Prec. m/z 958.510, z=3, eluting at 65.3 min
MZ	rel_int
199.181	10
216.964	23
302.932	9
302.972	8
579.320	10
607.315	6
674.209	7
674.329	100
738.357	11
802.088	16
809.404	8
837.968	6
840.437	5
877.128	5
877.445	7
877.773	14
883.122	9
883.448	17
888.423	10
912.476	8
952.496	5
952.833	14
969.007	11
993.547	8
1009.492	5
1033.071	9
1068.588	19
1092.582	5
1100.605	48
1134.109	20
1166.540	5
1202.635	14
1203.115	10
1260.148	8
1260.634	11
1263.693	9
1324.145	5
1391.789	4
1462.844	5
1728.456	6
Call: LIQDHMAKLQLNLRPVDVDPEC(cam)LR
Confidence in the match: fairly high
Calculated mass: 2872.5052 Da; Share of listed intensity explained: 65%; Backbone bonds with an ion: 11 of 23; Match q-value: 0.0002; Source protein: Histone acetyltransferase KAT6A (KAT6A, Q92794); Measured neutral mass: 2872.508 Da; Order taken from the database: Q10-R14, P15-D17, V18-D19, P20-R24
Fragment matches: 674.329 -> y5, 888.423 -> y7 +VD, 912.476 -> y15^2, 969.007 -> y16^2 +L, 1033.071 -> y17^2 +K, 1068.588 -> y18^2 +A, 1134.109 -> y19^2 +M, 1202.635 -> y20^2 +H, 1260.148 -> y21^2 +D, 840.437 -> y21^3, 883.122 -> y22^3 +Q, 607.315 -> b5, 738.357 -> b6 +M, 809.404 -> b7 +A, 837.968 -> b14^2, 993.547 -> b17^2 +PVD, 1100.605 -> b19^2 +VD, 199.181 -> a2, 952.496 -> p-H2O^3, 952.833 -> p-NH3^3

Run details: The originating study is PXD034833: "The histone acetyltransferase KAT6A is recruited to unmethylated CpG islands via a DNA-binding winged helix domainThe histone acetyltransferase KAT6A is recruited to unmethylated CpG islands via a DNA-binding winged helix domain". The biological material was derived from Homo sapiens. The sample: strain: HEK293; material: cells; extract: FLAG immunoprecipitation. Protein digestion was performed with trypsin. Spectra were acquired by HCD fragmentation; the instrument was Q Exactive HF.